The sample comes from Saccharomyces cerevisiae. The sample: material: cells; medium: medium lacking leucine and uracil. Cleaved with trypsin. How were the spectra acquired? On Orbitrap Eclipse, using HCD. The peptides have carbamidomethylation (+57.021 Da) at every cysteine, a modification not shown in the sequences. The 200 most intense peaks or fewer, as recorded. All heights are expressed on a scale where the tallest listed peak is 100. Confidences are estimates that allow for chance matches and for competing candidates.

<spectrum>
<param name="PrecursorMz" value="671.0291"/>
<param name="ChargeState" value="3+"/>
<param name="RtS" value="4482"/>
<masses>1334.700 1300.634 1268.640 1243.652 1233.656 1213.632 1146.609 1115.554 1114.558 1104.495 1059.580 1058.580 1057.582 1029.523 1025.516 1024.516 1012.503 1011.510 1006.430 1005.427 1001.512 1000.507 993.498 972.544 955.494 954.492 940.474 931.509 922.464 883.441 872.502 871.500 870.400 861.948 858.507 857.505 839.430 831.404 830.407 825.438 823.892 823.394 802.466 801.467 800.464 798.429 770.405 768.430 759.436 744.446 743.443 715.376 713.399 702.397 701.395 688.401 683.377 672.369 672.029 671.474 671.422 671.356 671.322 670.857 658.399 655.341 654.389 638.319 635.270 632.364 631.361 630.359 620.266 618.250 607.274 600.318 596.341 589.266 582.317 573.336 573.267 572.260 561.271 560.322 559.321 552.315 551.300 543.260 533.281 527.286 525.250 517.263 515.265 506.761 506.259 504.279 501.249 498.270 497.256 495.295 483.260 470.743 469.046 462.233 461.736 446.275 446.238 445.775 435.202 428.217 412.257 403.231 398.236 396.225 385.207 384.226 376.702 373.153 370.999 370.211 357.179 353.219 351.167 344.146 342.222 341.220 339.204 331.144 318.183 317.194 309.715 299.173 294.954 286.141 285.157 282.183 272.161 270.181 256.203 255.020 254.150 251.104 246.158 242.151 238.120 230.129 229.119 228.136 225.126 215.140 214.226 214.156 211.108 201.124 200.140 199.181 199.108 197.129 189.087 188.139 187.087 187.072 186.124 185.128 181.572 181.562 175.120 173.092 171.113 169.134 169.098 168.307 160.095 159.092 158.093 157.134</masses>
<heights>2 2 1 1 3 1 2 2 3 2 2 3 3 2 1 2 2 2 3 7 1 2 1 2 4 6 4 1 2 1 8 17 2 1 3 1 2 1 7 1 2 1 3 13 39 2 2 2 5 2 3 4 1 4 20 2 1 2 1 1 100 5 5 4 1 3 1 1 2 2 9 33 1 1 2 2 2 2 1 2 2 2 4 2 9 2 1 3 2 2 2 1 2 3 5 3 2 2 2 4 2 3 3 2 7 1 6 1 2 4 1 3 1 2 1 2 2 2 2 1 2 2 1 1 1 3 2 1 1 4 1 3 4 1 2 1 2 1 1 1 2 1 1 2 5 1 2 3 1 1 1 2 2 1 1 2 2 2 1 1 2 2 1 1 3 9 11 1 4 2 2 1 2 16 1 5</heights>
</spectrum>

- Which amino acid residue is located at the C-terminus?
  That is arginine (R).

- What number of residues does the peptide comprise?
  18 amino acid residues.

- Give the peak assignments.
  y1 175.120 | y3 403.231 | y4 573.336 | y5 630.359 | y6 743.443 | y7 800.464 | y8 871.500 | y9 1057.582 | y11 1243.652 | b2 171.113 | b3 286.141 | b4 357.179 | b5 527.286 | b6 655.341 | b7 768.430 | b9 954.492 | b12 1268.640 | y1-NH3 158.093 | b6-NH3 638.319 | int GLG 228.136 | int AGL 242.151 | int QLG 299.173 | int LGK(+42.01) 341.220 | int AK(+42.01)Q 370.211 | int GEW 373.153 | int K(+42.01)QL 412.257 | int ADAK(+42.01) 428.217 | imm W 159.092 | imm W M+1 160.095 | int LGK(+42.01) M+1 342.222 | y5 M+1 631.361 | y5 M+2 632.364 | y6 M+1 744.446 | y7 M+1 801.467 | y7 M+2 802.466 | y8 M+1 872.502 | b9 M+1 955.494 | y9 M+1 1058.580 | y9 M+2 1059.580

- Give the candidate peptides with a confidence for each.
  VADAK(+42.01)QLGEWAGLGK(+42.01)IDR, probability 0.90

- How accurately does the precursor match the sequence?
  The calculated m/z comes out at 671.0251, for an error of +6.0 ppm.

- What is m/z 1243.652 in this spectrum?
  Ion: y11. m/z: 1243.652. Corresponds to the last 11 residues (GEWAGLGKIDR), charge 1+.

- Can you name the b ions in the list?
  b2, b3, b4, b5, b6, b7, b9 and b12.

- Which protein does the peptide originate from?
  Small ribosomal subunit protein eS12 (RPS12, P48589), residues 91 to 108.